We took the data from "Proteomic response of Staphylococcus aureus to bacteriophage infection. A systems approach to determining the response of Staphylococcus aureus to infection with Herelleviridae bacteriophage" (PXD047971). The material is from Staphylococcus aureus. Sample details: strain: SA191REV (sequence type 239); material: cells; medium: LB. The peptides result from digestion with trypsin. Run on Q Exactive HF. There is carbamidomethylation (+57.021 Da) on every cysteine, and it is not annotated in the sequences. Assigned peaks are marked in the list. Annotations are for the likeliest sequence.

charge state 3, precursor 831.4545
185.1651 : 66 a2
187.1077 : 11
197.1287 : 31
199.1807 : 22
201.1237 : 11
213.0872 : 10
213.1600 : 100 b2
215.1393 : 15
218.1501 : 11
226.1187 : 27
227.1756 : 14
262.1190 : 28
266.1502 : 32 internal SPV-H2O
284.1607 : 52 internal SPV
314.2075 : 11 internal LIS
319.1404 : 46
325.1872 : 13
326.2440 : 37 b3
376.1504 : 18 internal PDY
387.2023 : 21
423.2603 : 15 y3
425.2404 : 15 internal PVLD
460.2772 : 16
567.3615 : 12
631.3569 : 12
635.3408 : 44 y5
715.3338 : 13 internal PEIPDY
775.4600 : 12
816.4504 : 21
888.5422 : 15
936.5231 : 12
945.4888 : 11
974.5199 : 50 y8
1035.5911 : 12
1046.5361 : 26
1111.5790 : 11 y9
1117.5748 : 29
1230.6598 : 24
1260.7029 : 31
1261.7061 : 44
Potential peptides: {"IVLISPVLDATMQHPEIPDYLK": "90%"}
Chemical formula: C115H186N26O33S; Calculated mass: 2491.3396 Da; Error: +0.8 ppm; Peptide ends: one end was not made by the enzyme